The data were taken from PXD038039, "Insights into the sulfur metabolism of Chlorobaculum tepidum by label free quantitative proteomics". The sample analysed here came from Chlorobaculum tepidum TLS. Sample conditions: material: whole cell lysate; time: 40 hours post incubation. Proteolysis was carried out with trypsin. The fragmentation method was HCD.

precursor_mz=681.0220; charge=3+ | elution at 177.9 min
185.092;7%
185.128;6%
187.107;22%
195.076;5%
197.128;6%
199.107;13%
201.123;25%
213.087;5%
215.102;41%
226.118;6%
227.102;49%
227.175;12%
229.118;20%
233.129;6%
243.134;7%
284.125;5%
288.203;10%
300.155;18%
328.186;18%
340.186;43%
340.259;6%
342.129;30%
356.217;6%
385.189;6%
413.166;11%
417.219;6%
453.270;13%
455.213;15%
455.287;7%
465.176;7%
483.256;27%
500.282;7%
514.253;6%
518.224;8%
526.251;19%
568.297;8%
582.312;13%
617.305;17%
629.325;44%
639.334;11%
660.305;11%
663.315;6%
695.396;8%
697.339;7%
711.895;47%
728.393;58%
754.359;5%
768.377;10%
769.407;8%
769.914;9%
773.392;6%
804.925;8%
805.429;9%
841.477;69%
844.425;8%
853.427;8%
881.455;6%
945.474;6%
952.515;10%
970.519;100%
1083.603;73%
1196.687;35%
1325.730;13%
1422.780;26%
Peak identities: 243.134 is y(3)^2, 582.312 is y(4), 695.396 is y(5), 197.128 is b(2)-64, 233.129 is a(2)
Rank 1: M[Oxidation]LESM[Oxidation]TGVPVLGVIPYFR 60%; else other 40%
Measured neutral mass: 2040.044 Da